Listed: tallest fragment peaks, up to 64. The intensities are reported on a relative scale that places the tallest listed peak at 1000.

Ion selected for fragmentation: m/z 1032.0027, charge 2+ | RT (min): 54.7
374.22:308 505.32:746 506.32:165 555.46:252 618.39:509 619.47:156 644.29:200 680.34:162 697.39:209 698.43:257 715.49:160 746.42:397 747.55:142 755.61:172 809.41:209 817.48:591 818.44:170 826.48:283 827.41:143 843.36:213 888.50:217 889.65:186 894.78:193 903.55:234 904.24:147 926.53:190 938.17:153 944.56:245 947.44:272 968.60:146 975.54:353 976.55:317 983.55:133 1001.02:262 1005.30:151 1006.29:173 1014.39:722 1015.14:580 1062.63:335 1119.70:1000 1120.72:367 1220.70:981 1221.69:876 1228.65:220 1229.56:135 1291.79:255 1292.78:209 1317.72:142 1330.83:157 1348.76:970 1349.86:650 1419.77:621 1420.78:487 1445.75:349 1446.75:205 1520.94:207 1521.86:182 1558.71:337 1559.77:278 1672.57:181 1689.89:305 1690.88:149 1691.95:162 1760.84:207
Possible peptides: {"(+57.02)-LSNGNTAGATGSSAAQIMAQR": "60%"}
Precursor neutral mass: 2061.991 Da
Matched peaks: 374.22 y3; 505.32 y4; 506.32 y4 iso1; 618.39 y5; 619.47 y5 iso1; 644.29 b6; 697.39 b7-H2O; 698.43 b7-NH3; 715.49 b7; 746.42 y6; 747.55 y6 iso1; 817.48 y7; 818.44 y7 iso1; 826.48 b9-NH3; 827.41 b9-NH3 iso1; 843.36 b9; 888.50 y8; 903.55 y19 2+; 926.53 b10-H2O; 938.17 y20-H2O 2+; 944.56 b10; 975.54 y9; 983.55 b11-H2O; 1062.63 y10; 1119.70 y11; 1120.72 y11 iso1; 1220.70 y12; 1221.69 y12 iso1; 1228.65 b14-H2O; 1291.79 y13; 1292.78 y13 iso1; 1317.72 b15; 1348.76 y14; 1349.86 y14 iso1; 1419.77 y15; 1420.78 y15 iso1; 1445.75 b16; 1446.75 b16 iso1; 1520.94 y16; 1521.86 y16 iso1; 1558.71 b17; 1559.77 b17 iso1; 1689.89 b18; 1690.88 b18 iso1; 1760.84 b19

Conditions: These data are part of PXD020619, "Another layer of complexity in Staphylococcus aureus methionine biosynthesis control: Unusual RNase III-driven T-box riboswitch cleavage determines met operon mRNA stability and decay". Species of origin: Staphylococcus aureus subsp. aureus str. Newman. Conditions of this sample: strain: Newman; material: cells; medium: chemically defined medium without methionine; treatment: methionine addition after methionine deprivation; dose: 10 mM methionine; time: 60 min after methionine addition; method: Orbitrap Elite, label-free. Digest: trypsin. Spectra were acquired by CID fragmentation. The fragment scans are low resolution (about ±0.5 m/z).